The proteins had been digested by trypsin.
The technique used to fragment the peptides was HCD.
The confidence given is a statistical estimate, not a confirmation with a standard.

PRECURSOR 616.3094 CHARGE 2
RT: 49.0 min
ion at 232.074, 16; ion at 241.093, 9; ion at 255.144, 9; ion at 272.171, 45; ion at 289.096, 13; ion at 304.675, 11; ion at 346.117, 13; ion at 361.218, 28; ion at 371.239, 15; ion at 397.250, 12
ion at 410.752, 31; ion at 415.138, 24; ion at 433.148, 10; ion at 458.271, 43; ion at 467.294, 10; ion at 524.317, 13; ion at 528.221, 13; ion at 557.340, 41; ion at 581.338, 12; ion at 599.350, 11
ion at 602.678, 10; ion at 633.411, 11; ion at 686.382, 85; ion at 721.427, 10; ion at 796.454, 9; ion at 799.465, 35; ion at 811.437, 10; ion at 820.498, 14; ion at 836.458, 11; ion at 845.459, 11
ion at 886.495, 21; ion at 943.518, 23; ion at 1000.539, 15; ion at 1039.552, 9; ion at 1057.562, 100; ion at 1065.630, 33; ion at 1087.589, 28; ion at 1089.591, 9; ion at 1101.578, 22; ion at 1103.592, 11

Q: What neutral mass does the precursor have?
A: That works out to 1230.604 Da: (m/z − 1.00728) × 2.

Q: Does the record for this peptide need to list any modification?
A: Yes, specifically carbamylation on the N-terminus.

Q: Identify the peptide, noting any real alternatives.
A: [Carbamyl]-MGGGSIEVSVPR (prob. 99%)

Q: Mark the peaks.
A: 232.074: b2, 255.144: y2-NH3, 272.171: y2, 289.096: b3, 346.117: b4, 371.239: y3, 415.138: b5-H2O, 433.148: b5, 458.271: y4, 528.221: b6-H2O, 557.340: y5, 686.382: y6, 799.465: y7, 886.495: y8, 943.518: y9, 1000.539: y10, 1039.552: y11-H2O, 1057.562: y11